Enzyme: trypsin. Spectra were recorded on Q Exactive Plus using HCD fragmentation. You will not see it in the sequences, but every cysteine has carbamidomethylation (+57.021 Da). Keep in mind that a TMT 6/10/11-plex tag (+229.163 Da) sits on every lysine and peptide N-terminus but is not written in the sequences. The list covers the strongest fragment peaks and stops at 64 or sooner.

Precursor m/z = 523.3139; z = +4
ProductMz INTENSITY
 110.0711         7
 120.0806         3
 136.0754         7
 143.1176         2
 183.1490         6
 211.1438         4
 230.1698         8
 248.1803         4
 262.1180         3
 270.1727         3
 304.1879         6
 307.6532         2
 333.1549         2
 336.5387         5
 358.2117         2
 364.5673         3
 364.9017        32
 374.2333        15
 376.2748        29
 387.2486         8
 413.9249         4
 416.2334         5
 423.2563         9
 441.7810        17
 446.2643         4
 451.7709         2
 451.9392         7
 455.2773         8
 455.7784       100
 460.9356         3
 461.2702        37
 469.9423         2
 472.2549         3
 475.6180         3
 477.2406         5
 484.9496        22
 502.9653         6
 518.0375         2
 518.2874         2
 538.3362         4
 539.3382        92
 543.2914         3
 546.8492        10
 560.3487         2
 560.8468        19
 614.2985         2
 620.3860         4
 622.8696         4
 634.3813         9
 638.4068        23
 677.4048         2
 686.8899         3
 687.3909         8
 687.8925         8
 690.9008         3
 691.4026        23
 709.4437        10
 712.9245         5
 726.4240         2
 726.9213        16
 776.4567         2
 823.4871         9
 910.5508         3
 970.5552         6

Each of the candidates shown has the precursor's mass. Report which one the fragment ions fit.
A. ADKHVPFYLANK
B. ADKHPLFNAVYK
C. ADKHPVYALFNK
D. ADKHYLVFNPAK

Which one? B, ADKHPLFNAVYK. Per candidate, the matched b and y ions number 6 for A, 22 for B, 7 for C and 6 for D.

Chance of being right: 0.99
Fragment annotation: 455.7784: b4(2+) | 539.3382: y2 | 461.2702: b8(3+) | 376.2748: y1 | 691.4026: b8(2+) | 638.4068: y3 | 484.9496: b9(3+) | 560.8468: b6(2+) | 726.9213: b9(2+) | 374.2333: b6(3+) | 709.4437: y4 | 634.3813: b7(2+) | 423.2563: b7(3+) | 823.4871: y5 | 387.2486: b3(2+) | 230.1698: intact tag | 110.0711: immonium H | 136.0754: immonium Y | 304.1879: b4(3+) | 183.1490: PL-CO internal | 970.5552: y6 | 416.2334: b2 | 336.5387: b5(3+) | 211.1438: PL internal | 472.2549: PLFN internal | 543.2914: PLFNA internal | 270.1727: y2(2+) | 262.1180: FN internal | 120.0806: immonium F | 910.5508: b4 | 333.1549: FNA internal | 358.2117: PLF internal | 776.4567: b10(2+)